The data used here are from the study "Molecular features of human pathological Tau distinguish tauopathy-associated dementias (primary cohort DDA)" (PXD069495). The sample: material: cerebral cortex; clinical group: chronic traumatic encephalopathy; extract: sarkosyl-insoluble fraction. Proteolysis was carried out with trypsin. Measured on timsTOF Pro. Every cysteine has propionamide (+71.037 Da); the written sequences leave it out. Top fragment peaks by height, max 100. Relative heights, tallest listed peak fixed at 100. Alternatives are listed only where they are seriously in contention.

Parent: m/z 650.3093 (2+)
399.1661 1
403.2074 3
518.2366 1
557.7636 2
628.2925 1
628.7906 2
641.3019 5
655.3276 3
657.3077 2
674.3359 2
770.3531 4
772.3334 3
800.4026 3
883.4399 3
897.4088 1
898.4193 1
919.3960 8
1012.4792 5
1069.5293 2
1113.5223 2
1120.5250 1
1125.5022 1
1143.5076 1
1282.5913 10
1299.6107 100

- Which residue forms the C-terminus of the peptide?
  Arginine, R.

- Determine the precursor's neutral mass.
  1298.604 Da, where the mass equals 2 times (m/z − 1.00728).

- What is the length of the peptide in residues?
  10 amino acid residues.

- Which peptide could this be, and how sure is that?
  WTELDTNQHR (0.99)

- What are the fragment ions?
  1299.6107 is p, 1012.4792 is y8, 641.3019 is p-H2O++, 770.3531 is y6, 883.4399 is y7, 655.3276 is y5, 1113.5223 is y9, 399.1661 is b3-H2O, 1125.5022 is b9

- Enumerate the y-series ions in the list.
  y5, y6, y7, y8 and y9.

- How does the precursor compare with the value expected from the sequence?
  m/z (calc) = 650.3075; error = +2.8 ppm.

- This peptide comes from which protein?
  Striatin-interacting protein 1 (STRIP1, Q5VSL9), residues 114 to 123.

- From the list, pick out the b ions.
  b9.